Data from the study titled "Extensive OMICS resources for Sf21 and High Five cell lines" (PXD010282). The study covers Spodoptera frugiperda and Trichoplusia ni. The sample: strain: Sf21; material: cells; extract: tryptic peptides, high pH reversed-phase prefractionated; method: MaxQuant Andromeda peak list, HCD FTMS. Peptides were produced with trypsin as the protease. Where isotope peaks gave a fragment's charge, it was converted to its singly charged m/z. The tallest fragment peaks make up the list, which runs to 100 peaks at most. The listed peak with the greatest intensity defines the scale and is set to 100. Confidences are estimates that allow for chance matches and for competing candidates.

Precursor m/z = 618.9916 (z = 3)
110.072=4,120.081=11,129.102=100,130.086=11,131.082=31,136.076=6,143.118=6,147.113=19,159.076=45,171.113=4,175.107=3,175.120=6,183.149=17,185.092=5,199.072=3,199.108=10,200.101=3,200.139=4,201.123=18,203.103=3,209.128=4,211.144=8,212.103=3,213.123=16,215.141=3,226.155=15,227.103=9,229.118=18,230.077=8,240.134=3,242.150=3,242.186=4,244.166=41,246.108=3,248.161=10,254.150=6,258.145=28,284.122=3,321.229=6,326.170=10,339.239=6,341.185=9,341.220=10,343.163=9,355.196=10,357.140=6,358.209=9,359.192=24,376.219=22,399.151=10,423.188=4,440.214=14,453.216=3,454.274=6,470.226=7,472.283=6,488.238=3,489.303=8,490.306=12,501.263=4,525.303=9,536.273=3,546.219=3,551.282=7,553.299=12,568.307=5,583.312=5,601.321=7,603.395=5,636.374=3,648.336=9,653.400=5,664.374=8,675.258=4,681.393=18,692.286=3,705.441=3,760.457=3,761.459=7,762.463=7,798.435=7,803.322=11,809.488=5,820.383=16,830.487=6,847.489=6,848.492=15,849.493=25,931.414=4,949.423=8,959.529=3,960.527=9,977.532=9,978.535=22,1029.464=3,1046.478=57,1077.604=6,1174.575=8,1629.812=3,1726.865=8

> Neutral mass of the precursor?
With 1.00728 as the proton mass, (m/z − 1.00728) × 3 = 1853.953 Da.

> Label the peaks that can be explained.
147.11: y1 +K, 244.17: y2 +P, 501.26: y4 +EQ, 648.34: y5 +F, 820.38: y7 +GD, 949.42: y8 +E, 1046.48: y9 +P, 1174.58: y10 +K, 1629.81: y14, 1726.87: y15 +P, 226.16: b2 +KP, 339.24: b3 +I, 568.31: b5 +DN, 681.39: b6 +L, 809.49: b7 +K, 129.10: y1-H2O, 130.09: y1-NH3, 355.20: y3-NH3, 931.41: y8-H2O, 209.13: b2-NH3, 321.23: b3-H2O, 551.28: b5-NH3, 653.40: a6, 284.12: PEG internal, 326.17: PID internal, 343.16: IDN internal, 399.15: PEGD internal, 440.21: PIDN internal, 546.22: PEGDF internal, 553.30: PIDNL internal, 675.26: PEGDFE internal, 120.08: Imm-F

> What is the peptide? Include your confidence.
KPIDNLKPEGDFEQPK
Certainty: almost certain, 99%

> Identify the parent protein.
Titin isoform X2 (LOC118265809, A0A9R0EWM4, Spodoptera frugiperda), residues 1924 to 1939 (other genes whose proteins hold it: 1).